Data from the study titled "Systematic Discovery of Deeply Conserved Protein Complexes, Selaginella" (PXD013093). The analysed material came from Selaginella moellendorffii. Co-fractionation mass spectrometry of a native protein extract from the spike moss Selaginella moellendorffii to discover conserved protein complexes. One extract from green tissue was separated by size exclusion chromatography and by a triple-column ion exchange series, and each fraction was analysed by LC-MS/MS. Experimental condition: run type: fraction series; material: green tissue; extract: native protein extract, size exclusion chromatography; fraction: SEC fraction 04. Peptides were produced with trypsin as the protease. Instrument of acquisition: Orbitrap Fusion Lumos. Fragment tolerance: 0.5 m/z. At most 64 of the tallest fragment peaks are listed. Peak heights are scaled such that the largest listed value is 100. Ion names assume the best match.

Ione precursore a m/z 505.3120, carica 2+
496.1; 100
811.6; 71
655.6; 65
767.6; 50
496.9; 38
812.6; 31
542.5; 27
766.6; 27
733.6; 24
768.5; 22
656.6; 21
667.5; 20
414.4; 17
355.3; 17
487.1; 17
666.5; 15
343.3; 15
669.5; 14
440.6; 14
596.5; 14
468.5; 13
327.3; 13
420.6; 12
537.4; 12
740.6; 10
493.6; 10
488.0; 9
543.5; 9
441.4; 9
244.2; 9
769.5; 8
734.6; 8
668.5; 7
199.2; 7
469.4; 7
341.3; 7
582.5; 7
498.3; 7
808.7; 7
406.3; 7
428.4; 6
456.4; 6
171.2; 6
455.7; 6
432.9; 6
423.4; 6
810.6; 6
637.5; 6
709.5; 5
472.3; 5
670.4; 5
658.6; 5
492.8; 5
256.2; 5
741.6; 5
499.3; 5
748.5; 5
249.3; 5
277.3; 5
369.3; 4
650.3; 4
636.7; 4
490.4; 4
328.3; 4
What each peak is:
343.3: y3 +PAR
414.4: y4 +A
542.5: y5 +Q
655.6: y6 +L
811.6: y8 +GV
199.2: b2 +VV
256.2: b3 +G
355.3: b4 +V
468.5: b5 +L
596.5: b6 +Q
667.5: b7 +A
637.5: y6-H2O
171.2: a2
327.3: a4
496.1: p-H2O^2+
543.5: y5 M+1
656.6: y6 M+1
668.5: b7 M+1
812.6: y8 M+1
Matches:
- VVGVLQAPAR [99%]
Elemental formula: C45H80N14O12 | Monoisotopic mass: 1008.6080 Da | Share of listed intensity explained: 50% | Cleavages seen: 6 of 9 | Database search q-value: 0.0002